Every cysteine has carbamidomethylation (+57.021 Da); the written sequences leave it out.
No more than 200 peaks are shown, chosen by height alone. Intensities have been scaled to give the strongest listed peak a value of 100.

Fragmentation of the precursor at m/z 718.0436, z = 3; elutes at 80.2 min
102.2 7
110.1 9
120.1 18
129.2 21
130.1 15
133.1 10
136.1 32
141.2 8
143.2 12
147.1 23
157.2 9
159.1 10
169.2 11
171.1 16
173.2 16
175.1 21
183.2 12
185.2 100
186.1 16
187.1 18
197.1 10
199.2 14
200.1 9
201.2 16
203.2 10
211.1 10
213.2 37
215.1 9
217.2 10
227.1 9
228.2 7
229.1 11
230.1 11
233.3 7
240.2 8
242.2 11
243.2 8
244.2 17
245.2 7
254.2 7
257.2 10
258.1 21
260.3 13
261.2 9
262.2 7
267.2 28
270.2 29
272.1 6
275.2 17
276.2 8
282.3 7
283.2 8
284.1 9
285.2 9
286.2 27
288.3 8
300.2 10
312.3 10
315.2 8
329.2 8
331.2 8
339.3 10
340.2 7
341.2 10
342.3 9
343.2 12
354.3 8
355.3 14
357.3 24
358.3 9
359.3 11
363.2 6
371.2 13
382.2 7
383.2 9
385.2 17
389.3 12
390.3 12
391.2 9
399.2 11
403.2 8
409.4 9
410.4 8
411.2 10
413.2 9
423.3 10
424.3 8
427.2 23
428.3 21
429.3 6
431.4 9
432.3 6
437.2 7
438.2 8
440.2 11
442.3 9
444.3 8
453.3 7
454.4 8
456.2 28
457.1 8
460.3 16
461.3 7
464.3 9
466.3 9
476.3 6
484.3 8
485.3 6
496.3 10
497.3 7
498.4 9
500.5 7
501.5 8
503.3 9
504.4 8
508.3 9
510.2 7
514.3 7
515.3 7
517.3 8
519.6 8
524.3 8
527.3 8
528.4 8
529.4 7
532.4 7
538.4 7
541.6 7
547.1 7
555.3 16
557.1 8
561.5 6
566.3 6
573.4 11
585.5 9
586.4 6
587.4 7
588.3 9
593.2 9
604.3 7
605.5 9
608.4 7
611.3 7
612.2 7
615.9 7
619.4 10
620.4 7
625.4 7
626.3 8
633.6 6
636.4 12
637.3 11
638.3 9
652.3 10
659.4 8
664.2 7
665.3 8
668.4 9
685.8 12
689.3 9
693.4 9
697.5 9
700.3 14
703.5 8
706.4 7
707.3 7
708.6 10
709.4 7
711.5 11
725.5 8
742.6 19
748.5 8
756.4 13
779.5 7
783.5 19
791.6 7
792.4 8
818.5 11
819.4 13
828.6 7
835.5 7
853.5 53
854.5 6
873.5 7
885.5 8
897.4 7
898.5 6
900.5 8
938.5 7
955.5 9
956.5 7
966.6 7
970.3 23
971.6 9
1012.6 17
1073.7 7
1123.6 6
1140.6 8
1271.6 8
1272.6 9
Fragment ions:
  185.2 a2
  213.2 b2
  270.2 b3
  147.1 y1
  275.2 y2
  390.3 y3
  818.5 y7
  242.2 a3
  498.4 b5
  955.5 y8
  1272.6 y11
  383.2 b4
  503.3 y4
  693.4 y12^2
  593.2 y10^2
  110.1 immonium H
  668.4 b7
  885.5 y16^2
  956.5 y8 isotope
Sequence: IVGIDAVVLSTQ[Deamidated]HAEDIDQK
Probability correct: 90%
Calculated mass: 2151.1059 Da
Precursor mass error: +1.4 ppm
Matched intensity: 15%
Bonds covered: 14 of 19
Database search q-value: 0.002
Stretches of unproven order: I1-V2, A6-V7, T11-Q12, A14-D16

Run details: Derived from Salmonella phage SPN3US. Sample details: material: cells; medium: M9CA medium with glucose. Digestion was done with trypsin. The data come from Orbitrap Fusion Lumos. Fragments were measured at unit resolution, so match them within 0.5 m/z.